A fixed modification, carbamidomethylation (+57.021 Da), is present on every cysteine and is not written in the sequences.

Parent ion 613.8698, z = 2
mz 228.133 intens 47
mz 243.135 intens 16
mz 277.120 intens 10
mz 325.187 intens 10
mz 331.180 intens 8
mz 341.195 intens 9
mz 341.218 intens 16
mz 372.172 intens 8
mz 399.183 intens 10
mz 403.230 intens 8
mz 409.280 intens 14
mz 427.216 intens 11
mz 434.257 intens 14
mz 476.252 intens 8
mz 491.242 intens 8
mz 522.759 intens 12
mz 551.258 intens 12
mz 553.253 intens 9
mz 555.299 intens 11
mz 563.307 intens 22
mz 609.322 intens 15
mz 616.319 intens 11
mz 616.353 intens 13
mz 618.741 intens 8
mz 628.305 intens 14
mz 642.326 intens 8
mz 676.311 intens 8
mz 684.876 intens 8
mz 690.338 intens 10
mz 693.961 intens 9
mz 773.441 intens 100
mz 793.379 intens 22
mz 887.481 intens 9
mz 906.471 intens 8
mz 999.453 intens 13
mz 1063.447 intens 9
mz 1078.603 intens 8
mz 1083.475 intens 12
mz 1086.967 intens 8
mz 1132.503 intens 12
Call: LNLIPIESSLK
How sure: almost certain, 99%
Elemental formula: C56H99N13O17
Intensity explained: 37%
Cleavages seen: 5 of 10
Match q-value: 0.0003
Marked peaks:
mz 228.133 intens 47 b2
mz 243.135 intens 16 unknown
mz 277.120 intens 10 unknown
mz 325.187 intens 10 unknown
mz 331.180 intens 8 unknown
mz 341.195 intens 9 unknown
mz 341.218 intens 16 b3
mz 372.172 intens 8 unknown
mz 399.183 intens 10 unknown
mz 403.230 intens 8 unknown
mz 409.280 intens 14 unknown
mz 427.216 intens 11 int PIES
mz 434.257 intens 14 y4
mz 476.252 intens 8 unknown
mz 491.242 intens 8 unknown
mz 522.759 intens 12 unknown
mz 551.258 intens 12 unknown
mz 553.253 intens 9 unknown
mz 555.299 intens 11 unknown
mz 563.307 intens 22 y5
mz 609.322 intens 15 unknown
mz 616.319 intens 11 unknown
mz 616.353 intens 13 unknown
mz 618.741 intens 8 unknown
mz 628.305 intens 14 unknown
mz 642.326 intens 8 unknown
mz 676.311 intens 8 unknown
mz 684.876 intens 8 unknown
mz 690.338 intens 10 unknown
mz 693.961 intens 9 unknown
mz 773.441 intens 100 y7
mz 793.379 intens 22 unknown
mz 887.481 intens 9 unknown
mz 906.471 intens 8 unknown
mz 999.453 intens 13 unknown
mz 1063.447 intens 9 unknown
mz 1078.603 intens 8 unknown
mz 1083.475 intens 12 unknown
mz 1086.967 intens 8 unknown
mz 1132.503 intens 12 unknown

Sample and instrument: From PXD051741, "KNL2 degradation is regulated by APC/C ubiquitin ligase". Sample source (organism): Arabidopsis thaliana. Experimental condition: extract: IgG bead affinity purification, in-gel tryptic digest. Proteolysis: trypsin. The experiment used maXis as its mass spectrometer.